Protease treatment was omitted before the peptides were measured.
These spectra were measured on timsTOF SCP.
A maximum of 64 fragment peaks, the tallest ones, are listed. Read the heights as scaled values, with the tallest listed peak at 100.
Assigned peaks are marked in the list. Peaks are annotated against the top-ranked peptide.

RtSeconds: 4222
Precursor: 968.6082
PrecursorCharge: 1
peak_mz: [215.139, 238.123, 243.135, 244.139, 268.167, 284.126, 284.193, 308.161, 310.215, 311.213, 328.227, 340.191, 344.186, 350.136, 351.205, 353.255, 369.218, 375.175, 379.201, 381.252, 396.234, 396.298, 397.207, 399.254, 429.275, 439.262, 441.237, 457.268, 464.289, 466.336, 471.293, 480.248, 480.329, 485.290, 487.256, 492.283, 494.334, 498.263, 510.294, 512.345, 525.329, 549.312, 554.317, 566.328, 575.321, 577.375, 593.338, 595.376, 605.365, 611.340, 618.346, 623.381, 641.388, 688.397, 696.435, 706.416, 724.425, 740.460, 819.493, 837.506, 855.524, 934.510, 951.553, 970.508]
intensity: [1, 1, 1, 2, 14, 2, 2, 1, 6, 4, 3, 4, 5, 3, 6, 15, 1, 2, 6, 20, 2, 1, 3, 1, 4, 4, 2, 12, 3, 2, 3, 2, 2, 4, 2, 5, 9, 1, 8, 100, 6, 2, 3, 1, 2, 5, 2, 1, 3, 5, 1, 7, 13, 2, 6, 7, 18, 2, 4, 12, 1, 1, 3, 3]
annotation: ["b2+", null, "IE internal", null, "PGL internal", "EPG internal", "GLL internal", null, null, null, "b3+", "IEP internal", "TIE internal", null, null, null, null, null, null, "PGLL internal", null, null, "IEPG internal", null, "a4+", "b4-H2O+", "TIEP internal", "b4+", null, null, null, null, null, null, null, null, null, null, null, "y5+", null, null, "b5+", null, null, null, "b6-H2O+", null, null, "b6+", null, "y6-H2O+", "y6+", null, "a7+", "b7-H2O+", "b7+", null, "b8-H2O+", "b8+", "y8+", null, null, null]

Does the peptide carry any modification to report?
No, there is none to report.

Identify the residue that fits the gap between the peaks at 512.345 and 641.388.
The difference is 129.043, which corresponds to glutamate (E), residue mass 129.043.

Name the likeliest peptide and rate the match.
ITIEPGLLL, confident, 99%

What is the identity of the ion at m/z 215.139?
Ion: b2+. m/z: 215.139. Corresponds to the first 2 residues (IT), charge 1+.

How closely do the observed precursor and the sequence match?
The mass error is +5.7 ppm, as the calculated m/z is 968.6027.

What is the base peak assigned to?
The signal at m/z 512.345 is annotated y5+: the last 5 residues (PGLLL), charge 1+.

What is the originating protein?
Tensin-1 (TNS1, Q9HBL0), residues 359 to 367.